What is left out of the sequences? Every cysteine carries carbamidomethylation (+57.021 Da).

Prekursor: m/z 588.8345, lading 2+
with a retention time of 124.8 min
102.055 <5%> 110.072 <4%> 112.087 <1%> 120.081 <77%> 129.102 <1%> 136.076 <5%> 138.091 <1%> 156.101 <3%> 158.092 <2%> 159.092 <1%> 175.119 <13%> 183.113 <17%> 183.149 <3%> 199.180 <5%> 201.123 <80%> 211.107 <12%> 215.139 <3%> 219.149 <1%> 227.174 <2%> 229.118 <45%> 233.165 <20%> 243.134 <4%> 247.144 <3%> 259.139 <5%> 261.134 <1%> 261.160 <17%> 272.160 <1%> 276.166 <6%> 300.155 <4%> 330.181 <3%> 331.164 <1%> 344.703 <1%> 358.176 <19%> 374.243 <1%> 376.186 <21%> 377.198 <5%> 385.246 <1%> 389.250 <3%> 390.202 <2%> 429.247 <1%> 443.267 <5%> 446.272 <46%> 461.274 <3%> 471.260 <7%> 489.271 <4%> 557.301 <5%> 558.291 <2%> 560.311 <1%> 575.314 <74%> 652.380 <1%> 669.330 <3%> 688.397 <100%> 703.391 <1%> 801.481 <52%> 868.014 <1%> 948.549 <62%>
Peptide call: EVFLIEGITR
Confidence in the match: 0.99
Other possibilities: none
PTMs: none | Calculated mass: 1175.6550 Da | Matched intensity: 92% | Backbone bonds with an ion: 8 of 9 | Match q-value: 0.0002 | Neutral mass: 1175.654 Da
Fragment ions: 102.055 a1, 112.087 imm R-NH3, 120.081 imm F, 158.092 y1-NH3, 175.119 y1, 199.180 int(LI-CO), 201.123 a2, 211.107 b2-H2O, 215.139 int(IT), 219.149 int(VF-CO), 227.174 int(LI), 229.118 b2, 233.165 int(FL-CO), 243.134 int(IE), 247.144 int(VF), 259.139 y2-NH3, 261.160 int(FL), 272.160 int(GIT), 276.166 y2, 300.155 int(IEG), 344.703 y6++, 358.176 b3-H2O, 374.243 int(FLI), 376.186 b3, 389.250 y3, 429.247 y4-NH3, 446.272 y4, 461.274 a4, 471.260 b4-H2O, 489.271 b4, 557.301 y5-H2O, 558.291 y5-NH3, 575.314 y5, 688.397 y6, 801.481 y7, 948.549 y8

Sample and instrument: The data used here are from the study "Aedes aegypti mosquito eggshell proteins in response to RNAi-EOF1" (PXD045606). Sample: Aedes aegypti aegypti. Conditions of this sample: material: eggshell from mature ovarian follicles; extract: 6 M guanidine hydrochloride extraction, gel band; time: 4 days after blood meal. The protease here was trypsin. Acquired on Q Exactive Plus.